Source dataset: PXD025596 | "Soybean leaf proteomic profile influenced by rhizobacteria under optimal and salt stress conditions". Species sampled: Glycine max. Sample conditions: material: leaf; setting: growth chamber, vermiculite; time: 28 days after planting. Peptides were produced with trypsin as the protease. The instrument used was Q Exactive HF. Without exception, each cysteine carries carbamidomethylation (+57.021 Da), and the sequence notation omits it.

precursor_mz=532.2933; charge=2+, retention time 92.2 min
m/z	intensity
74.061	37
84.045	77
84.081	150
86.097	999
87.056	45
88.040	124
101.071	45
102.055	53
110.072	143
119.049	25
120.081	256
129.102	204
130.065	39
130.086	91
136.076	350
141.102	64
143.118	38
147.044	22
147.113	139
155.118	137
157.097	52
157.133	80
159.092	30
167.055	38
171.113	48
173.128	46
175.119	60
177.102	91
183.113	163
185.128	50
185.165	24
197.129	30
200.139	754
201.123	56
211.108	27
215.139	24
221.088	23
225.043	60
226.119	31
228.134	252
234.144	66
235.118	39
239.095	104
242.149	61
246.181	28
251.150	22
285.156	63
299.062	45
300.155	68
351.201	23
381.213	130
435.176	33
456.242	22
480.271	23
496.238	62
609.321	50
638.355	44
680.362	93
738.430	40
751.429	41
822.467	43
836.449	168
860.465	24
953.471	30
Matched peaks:
- imm K-NH3, 84.08
- imm L/I, 86.10
- a1, 87.06
- imm D, 88.04
- imm F, 120.08
- y1-H2O, 129.10
- y1-NH3, 130.09
- internal IG-CO, 143.12
- y1, 147.11
- internal GV, 157.10
- internal AL-CO, 157.13
- internal IG, 171.11
- internal AL, 185.13
- a2, 200.14
- b2-NH3, 211.11
- b2, 228.13
- y2, 234.14
- b3, 285.16
- internal ALD, 300.16
- y3, 381.21
- y4, 496.24
- y5, 609.32
- y6, 680.36
- y8, 836.45
Match: NIGVALDFSK (almost certain)
PTMs: none
Precursor error: +1.0 ppm
Protein: UspA domain-containing protein (LOC100306505, C6SZN6)
Protein positions: 6-15
Species: Glycine max
Observed mass: 1062.572 Da